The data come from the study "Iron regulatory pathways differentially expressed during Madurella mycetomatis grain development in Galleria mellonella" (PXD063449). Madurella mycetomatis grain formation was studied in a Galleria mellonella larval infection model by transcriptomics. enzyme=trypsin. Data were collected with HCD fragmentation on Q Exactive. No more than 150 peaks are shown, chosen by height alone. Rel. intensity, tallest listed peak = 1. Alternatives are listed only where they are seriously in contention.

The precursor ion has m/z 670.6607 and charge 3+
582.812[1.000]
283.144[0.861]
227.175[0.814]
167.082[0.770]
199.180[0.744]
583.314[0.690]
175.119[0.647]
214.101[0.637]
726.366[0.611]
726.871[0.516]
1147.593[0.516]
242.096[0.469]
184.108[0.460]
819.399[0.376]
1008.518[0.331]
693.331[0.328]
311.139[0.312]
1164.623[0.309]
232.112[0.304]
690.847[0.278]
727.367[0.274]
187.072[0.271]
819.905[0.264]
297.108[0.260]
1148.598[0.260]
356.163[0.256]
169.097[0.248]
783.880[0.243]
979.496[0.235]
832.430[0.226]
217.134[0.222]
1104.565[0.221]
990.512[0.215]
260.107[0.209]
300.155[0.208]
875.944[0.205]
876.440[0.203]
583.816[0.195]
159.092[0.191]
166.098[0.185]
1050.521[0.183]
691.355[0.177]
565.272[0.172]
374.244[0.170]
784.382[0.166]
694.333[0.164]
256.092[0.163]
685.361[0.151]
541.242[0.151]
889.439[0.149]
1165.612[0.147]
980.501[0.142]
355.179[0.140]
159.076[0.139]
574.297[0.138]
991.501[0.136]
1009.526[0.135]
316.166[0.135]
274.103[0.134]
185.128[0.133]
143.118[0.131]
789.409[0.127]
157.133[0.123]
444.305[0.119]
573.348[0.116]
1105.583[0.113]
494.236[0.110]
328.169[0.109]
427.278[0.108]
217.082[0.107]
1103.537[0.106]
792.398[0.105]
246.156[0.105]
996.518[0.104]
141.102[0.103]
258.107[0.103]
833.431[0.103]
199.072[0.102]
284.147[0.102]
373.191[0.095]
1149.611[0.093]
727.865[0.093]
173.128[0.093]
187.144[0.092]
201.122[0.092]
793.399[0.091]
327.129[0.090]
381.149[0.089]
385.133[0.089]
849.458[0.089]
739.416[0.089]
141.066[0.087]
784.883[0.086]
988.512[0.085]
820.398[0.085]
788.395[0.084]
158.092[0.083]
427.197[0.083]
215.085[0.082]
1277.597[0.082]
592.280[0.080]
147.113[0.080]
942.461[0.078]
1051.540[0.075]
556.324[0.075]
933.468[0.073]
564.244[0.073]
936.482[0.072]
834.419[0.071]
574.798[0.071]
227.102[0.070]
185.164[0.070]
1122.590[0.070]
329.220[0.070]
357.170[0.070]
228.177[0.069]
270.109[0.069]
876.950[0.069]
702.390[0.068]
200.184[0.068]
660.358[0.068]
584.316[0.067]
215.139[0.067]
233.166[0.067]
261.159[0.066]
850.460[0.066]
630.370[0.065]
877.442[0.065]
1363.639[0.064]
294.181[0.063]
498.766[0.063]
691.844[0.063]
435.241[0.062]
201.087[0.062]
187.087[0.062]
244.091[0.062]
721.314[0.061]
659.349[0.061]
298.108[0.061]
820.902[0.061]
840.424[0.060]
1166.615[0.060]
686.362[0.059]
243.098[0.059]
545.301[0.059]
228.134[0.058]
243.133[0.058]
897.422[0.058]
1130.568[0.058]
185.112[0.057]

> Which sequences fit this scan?
QMLADASEPAFFEELRR
Estimated probability: 99%

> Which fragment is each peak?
[(582.812, "y9^2+"), (583.314, "y9^2+ iso1"), (175.119, "y1"), (726.366, "y12^2+"), (726.871, "y12^2+ iso1"), (1147.593, "y9-17"), (242.096, "b2-18"), (819.399, "y14^2+"), (1164.623, "y9"), (232.112, "a2"), (690.847, "y11^2+"), (727.367, "y12^2+ iso2"), (819.905, "y14^2+ iso1"), (1148.598, "y9-17 iso1"), (356.163, "b3-17"), (783.880, "y13^2+"), (979.496, "y7-17"), (832.430, "y6-17"), (260.107, "b2"), (300.155, "internal LAD"), (875.944, "y15^2+"), (876.440, "y15^2+ iso1"), (583.816, "y9^2+ iso2"), (691.355, "y11^2+ iso1"), (784.382, "y13^2+ iso1"), (256.092, "internal DAS-18"), (685.361, "y5-17"), (541.242, "b5-18"), (980.501, "y7-17 iso1"), (355.179, "b3-18"), (574.297, "y9-17^2+"), (316.166, "internal PAF"), (274.103, "internal DAS"), (444.305, "y3"), (573.348, "y4"), (427.278, "y3-17"), (996.518, "y7"), (258.107, "internal ADA"), (833.431, "y6-17 iso1"), (373.191, "b3"), (1149.611, "y9-17 iso2"), (727.865, "y12^2+ iso3"), (849.458, "y6"), (784.883, "y13^2+ iso2"), (158.092, "y1-17"), (427.197, "b4-17"), (592.280, "internal PAFFE"), (556.324, "y4-17"), (574.798, "y9-17^2+ iso1"), (357.170, "b3-17 iso1"), (876.950, "y15^2+ iso2"), (702.390, "y5"), (584.316, "y9^2+ iso3"), (850.460, "y6 iso1"), (498.766, "y7^2+"), (721.314, "internal PAFFEE"), (686.362, "y5-17 iso1"), (243.098, "b2-18 iso1")]

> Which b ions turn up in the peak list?
b2 and b3.

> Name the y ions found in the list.
y1, y3, y4, y5, y6, y7, y9, y11, y12, y13, y14 and y15.

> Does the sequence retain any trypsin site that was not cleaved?
1, namely after R16.

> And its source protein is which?
Nuclear segregation protein BFR1 (MMYC01_200997, A0A175WF23), residues 286 to 302.